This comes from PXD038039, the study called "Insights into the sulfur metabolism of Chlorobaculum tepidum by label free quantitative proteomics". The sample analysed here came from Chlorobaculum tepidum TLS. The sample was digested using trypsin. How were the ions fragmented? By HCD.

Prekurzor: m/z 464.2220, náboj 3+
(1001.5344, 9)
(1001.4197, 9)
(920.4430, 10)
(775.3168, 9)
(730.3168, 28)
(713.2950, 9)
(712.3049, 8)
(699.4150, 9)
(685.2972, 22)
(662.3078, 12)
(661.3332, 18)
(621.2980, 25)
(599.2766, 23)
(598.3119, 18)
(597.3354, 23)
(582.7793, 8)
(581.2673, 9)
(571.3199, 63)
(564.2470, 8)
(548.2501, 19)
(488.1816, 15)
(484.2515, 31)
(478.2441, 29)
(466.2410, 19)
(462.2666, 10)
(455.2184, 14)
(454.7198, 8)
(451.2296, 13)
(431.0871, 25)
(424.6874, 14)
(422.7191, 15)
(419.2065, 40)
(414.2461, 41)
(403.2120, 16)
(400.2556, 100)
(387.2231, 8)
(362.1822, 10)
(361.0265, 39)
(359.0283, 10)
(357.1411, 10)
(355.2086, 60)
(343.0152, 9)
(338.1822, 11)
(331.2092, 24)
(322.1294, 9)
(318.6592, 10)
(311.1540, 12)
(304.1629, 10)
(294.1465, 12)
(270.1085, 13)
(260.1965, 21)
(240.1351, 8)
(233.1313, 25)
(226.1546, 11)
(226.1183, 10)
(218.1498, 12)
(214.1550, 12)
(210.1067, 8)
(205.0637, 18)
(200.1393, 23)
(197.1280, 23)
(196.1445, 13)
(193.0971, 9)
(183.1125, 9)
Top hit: KNPGDSMIEPM[+15.9949]R
Conf.: 90%
Elemental formula: C56H95N17O20S2; Calculated mass: 1389.6381 Da; Precursor mass error: +4.4 ppm; Explained intensity: 24%; Cleavages seen: 4 of 11; From protein: Zeta-carotene desaturase (CT1414, Q8KCK1); Protein's organism: Chlorobaculum tepidum; Precursor neutral mass: 1389.644 Da; Order not shown by the fragments: K1-S6, P10-R12
Labelled peaks: 210.1067 y3²⁺, 226.1183 b2-NH3, 355.2086 y3-CH4SO, 419.2065 y3, 484.2515 y4-CH4SO, 548.2501 y4, 581.2673 b6-H2O, 597.3354 y5-CH4SO, 599.2766 b6, 661.3332 y5, 712.3049 b7-H2O, 713.2950 b7-NH3, 730.3168 b7